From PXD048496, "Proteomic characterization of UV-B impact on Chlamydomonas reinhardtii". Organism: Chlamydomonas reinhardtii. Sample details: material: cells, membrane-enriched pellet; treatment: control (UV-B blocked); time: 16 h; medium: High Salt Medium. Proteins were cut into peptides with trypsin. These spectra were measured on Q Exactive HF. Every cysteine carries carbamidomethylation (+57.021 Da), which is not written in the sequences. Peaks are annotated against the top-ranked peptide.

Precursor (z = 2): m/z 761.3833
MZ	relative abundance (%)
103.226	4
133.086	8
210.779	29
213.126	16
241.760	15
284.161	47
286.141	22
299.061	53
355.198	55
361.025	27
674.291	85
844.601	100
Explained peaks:
b2 +[+27.9949]-LA: 213.126
b3 +A: 284.161
b4 +A: 355.198
Ranking:
1. [+27.9949]-LAAAWALYETQEK [possible, 40%]
2. something else [possible, 60%]
Observed mass: 1520.752 Da